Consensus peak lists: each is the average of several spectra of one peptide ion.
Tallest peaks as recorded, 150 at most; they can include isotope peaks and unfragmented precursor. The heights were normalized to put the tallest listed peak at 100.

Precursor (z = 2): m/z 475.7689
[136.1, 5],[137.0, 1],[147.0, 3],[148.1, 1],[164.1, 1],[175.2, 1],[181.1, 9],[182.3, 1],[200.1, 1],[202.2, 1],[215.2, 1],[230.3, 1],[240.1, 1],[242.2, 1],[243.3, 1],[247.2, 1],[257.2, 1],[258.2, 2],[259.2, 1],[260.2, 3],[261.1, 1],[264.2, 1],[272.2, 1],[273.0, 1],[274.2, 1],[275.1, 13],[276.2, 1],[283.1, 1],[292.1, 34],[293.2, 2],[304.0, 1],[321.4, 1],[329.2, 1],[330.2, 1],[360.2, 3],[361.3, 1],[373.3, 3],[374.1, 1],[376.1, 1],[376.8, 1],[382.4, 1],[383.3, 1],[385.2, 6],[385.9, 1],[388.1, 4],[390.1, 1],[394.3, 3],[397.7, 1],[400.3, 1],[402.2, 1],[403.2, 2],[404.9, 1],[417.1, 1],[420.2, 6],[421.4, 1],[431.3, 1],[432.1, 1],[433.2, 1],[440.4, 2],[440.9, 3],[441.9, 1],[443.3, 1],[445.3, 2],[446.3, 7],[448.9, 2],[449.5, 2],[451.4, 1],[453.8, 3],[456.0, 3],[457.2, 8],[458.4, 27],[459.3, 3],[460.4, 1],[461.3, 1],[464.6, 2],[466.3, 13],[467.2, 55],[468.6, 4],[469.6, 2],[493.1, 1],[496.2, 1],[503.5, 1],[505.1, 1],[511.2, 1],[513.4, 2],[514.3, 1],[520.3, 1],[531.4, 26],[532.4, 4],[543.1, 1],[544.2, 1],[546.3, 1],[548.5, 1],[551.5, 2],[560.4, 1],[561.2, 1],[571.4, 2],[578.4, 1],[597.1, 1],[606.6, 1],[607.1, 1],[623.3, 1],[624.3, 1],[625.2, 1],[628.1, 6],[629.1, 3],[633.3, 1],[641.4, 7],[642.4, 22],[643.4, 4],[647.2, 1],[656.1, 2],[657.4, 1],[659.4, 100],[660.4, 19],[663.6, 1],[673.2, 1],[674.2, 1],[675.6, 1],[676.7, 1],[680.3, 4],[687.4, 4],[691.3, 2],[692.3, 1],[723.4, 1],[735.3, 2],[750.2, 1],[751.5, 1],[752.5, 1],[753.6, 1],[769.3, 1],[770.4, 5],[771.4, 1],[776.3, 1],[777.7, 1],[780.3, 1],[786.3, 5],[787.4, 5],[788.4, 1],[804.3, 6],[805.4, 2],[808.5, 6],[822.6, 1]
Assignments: 147.0 -> y1 +K, 260.2 -> y2 +L, 373.3 -> y3 +L, 531.4 -> y5 +GT, 659.4 -> y6 +Q, 394.3 -> y7++ +Q, 292.1 -> b2 +YQ, 420.2 -> b3 +Q, 457.2 -> y4-NH3, 641.4 -> y6-H2O, 642.4 -> y6-NH3, 770.4 -> y7-NH3, 275.1 -> b2-NH3, 786.3 -> b7-H2O, 467.2 -> p-H2O++, 374.1 -> y3 isotope, 421.4 -> b3 isotope, 532.4 -> y5 isotope, 643.4 -> y6-NH3 isotope, 660.4 -> y6 isotope, 771.4 -> y7-NH3 isotope
Matches:
  YQQGTLLK 99%
PTMs: none
From protein: Dihydroxy-acid dehydratase, mitochondrial (SPAC17G8.06c, Q10318)
Residues: 573-580
Taxon: Schizosaccharomyces pombe
Order not shown by the fragments: G4-T5

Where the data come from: The sample was obtained from Schizosaccharomyces pombe. The experiment used CID for fragmentation. Fragment m/z values are accurate only to about 0.5.